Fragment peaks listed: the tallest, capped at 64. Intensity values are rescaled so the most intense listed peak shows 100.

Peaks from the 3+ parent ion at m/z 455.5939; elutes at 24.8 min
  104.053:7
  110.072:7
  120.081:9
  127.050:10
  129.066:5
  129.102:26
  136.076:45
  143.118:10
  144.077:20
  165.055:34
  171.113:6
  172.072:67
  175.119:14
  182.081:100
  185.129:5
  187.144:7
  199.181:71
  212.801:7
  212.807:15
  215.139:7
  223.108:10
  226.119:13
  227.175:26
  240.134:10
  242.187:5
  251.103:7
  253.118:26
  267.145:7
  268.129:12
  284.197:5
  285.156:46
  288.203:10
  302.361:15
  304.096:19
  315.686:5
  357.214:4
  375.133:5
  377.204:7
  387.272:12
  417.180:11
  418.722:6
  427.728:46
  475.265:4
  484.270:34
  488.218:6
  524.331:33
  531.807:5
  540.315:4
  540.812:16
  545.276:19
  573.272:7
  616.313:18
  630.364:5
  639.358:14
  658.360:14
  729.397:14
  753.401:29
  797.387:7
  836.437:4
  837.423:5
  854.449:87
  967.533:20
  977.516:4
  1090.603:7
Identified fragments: y(1)+ at 175.119, y(2)+ at 288.203, y(3)+ at 387.272, y(4)+ at 524.331, y(5)+ at 639.358, y(6)+ at 753.401, y(6)++ at 377.204, y(7)+ at 854.449, y(7)++ at 427.728, y(8)+ at 967.533, y(8)++ at 484.270, y(9)++ at 540.812, b(2)+ at 172.072, b(3)+ at 285.156, y(7)-H2O+ at 836.437, y(7)-NH3+ at 837.423, y(7)-H2O++ at 418.722, y(8)-H2O++ at 475.265, y(9)-H2O++ at 531.807, b(3)-H2O+ at 267.145, b(3)-NH3+ at 268.129, a(2)+ at 144.077, GI-CO internal at 143.118, GI internal at 171.113, IT-CO internal at 187.144, II-CO internal at 199.181, IT internal at 215.139, II internal at 227.175, GII internal at 284.197, imm. H at 110.072
Proposed sequence: NGIIITNDHVIR, secure, 99%
Modified residues: none
Chemical formula: C59H101N19O18
Calculated mass: 1363.7572 Da
Cleavages seen: 10 of 11
Residues the ladder does not order: N1-G2

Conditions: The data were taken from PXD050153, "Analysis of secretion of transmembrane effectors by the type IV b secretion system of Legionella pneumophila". This sample is of Legionella pneumophila origin. Enzymatic digestion was performed using trypsin. Measured on Q Exactive (HCD).